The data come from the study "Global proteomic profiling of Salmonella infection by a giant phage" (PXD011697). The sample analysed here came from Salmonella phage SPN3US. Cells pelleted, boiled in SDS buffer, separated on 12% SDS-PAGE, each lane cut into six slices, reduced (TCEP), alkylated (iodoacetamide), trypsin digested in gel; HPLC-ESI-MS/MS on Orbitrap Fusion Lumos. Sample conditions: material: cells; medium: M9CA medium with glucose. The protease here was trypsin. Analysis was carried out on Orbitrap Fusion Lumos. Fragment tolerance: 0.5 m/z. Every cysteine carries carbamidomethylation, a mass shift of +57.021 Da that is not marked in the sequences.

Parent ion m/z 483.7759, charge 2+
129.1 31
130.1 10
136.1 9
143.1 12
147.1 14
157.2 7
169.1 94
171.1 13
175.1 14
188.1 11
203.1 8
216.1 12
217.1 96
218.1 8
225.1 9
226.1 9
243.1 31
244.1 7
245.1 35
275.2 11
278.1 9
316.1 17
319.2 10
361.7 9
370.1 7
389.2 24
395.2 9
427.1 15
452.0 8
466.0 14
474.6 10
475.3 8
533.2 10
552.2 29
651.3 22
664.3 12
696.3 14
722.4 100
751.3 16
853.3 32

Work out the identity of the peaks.
722.4 is y6; 217.1 is a2; 245.1 is b2; 853.3 is y7; 129.1 is y1-H2O; 552.2 is y4; 389.2 is y3; 651.3 is y5; 316.1 is b3; 427.1 is y7^2+; 147.1 is y1; 275.2 is y2; 474.6 is p-H2O^2+; 136.1 is immonium Y; 361.7 is y6^2+

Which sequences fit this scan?
LMAVYNKK (secure, 99%)

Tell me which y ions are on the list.
y1, y2, y3, y4, y5, y6 and y7.

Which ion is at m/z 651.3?
The peak at m/z 651.3 comes from y5, that is, the last 5 residues (VYNKK), charge 1+.

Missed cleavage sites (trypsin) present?
The peptide has 1, after K7.

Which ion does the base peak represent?
m/z 722.4: y6, the last 6 residues (AVYNKK), charge 1+.